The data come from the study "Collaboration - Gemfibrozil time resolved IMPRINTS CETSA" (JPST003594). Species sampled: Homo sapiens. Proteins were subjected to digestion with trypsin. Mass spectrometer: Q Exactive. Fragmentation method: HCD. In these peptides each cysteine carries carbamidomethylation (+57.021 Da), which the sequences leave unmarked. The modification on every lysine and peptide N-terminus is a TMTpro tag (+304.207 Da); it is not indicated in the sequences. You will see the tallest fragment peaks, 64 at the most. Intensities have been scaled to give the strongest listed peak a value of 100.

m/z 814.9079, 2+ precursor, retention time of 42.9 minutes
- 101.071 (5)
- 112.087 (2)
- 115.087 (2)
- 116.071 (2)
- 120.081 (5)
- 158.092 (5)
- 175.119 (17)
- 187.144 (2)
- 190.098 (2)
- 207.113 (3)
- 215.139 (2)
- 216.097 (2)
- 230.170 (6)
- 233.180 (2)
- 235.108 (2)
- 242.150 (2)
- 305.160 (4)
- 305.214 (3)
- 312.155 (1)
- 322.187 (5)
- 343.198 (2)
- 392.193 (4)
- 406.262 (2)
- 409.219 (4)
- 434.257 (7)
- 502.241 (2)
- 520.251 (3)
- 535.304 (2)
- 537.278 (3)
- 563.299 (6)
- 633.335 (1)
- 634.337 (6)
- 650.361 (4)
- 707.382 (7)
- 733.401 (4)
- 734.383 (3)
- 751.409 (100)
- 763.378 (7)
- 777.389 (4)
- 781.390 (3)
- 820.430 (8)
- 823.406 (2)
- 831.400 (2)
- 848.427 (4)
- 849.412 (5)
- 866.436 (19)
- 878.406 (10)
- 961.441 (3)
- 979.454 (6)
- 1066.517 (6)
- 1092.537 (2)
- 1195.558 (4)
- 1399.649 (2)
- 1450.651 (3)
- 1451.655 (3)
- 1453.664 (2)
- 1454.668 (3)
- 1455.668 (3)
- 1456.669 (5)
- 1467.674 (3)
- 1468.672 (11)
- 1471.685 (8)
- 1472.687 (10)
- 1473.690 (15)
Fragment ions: 175.119 [y1], 322.187 [y2], 409.219 [y3], 537.278 [y4], 650.361 [y5], 751.409 [y6], 866.436 [y7], 1066.517 [y9], 1195.558 [y10], 434.257 [b1], 563.299 [b2], 634.337 [b3], 763.378 [b4], 878.406 [b5], 979.454 [b6], 1092.537 [b7], 158.092 [y1-NH3], 305.160 [y2-NH3], 392.193 [y3-NH3], 520.251 [y4-NH3], 633.335 [y5-NH3], 733.401 [y6-H2O], 734.383 [y6-NH3], 848.427 [y7-H2O], 849.412 [y7-NH3], 961.441 [b6-H2O], 406.262 [a1], 535.304 [a2], 187.144 [internal TL-CO], 207.113 [internal SF-CO], 215.139 [internal TL], 216.097 [internal QS], 235.108 [internal SF], 242.150 [internal LQ], 343.198 [internal TLQ], 101.071 [Q immonium], 112.087 [R-NH3 immonium], 120.081 [F immonium], 305.214 [cleaved tag]
Shortlist:
1. EEAEN[Deamidated]TLQSFR [99%]
Modified residues: deamidation on N5; Formula: C63[13C]7H110N16[15N]2O26; Calculated monoisotopic mass: 1627.8014 Da; Backbone bonds with an ion: 10 of 10; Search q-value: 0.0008; Species: Homo sapiens; Neutral mass: 1627.801 Da; Order not fixed by the main ion series: none